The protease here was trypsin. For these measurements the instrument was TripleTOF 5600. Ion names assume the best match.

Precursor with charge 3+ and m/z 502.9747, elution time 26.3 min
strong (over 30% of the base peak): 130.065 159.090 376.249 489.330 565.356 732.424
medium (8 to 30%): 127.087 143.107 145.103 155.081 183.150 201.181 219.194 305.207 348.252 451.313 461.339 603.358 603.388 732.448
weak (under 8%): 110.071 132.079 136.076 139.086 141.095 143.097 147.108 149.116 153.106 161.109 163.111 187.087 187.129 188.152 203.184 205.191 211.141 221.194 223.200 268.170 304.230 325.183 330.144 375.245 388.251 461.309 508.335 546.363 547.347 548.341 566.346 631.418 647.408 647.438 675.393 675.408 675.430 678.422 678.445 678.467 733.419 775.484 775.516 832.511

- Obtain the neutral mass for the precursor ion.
  1505.902 Da, the result of (m/z minus 1.00728) times 3.

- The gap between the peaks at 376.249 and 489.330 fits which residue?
  The spacing comes out at 113.081. That corresponds to leucine or isoleucine (L/I), residue mass 113.084.

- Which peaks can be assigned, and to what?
  * 451.31 = y1
* 565.36 = y2
* 678.45 = y3
* 775.48 = y4
* 388.25 = y4++
* 832.51 = y5
* 566.35 = y7++
* 376.25 = b1
* 489.33 = b2
* 675.41 = b3
* 732.42 = b4
* 547.35 = y2-H2O
* 548.34 = y2-NH3
* 348.25 = a1
* 461.34 = a2
* 647.41 = a3
* 127.09 = int. GP-CO
* 155.08 = int. GP
* 183.15 = int. PL-CO
* 211.14 = int. PL
* 325.18 = int. PLN
* 159.09 = Imm-W
* 305.21 = whole tag
* 733.42 = b4 isotope

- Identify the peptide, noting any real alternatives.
  [iTRAQ8plex]-ALWGPLNK[iTRAQ8plex]
Estimated confidence: 0.99

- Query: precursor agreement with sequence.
  Calculated m/z 502.9799 implies an error of -10.4 ppm.

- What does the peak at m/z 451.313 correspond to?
  Peak at m/z 451.313, assigned y1: the last residue (K), charge 1+.

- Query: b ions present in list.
  b1, b2, b3 and b4.